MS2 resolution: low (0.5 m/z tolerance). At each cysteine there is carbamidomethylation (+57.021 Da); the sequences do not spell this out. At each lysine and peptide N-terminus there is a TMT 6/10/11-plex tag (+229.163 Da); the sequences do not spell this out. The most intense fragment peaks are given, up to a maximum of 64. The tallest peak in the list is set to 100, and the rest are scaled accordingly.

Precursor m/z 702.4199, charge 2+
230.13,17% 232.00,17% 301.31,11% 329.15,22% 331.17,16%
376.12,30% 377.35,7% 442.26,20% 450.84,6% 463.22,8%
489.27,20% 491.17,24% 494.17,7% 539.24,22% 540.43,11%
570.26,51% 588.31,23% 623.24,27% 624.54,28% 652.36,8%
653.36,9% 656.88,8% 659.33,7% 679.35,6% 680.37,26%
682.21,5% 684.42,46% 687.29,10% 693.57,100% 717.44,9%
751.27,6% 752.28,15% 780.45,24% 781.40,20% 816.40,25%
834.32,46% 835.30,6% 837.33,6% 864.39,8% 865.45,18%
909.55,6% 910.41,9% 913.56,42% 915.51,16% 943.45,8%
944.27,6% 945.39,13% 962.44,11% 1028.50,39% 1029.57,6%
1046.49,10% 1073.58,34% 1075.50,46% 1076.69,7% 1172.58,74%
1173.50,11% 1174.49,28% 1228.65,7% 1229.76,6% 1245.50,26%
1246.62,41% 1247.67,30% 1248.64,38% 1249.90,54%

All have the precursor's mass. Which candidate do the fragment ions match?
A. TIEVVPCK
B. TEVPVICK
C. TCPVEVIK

TCPVEVIK, candidate C. Matched b and y ions: 4 for A, 6 for B and 12 for C.

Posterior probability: 0.99
Annotated peaks:
* 331.17 = b1
* 376.12 = y1
* 463.22 = a2
* 489.27 = y2
* 491.17 = b2
* 570.26 = b3-H2O or y3-H2O
* 588.31 = b3 or y3
* 659.33 = a4
* 687.29 = b4
* 693.57 = parent-H2O++
* 717.44 = y4
* 816.40 = b5 or y5
* 913.56 = y6
* 915.51 = b6
* 1028.50 = b7
* 1029.57 = b7 iso1
* 1073.58 = y7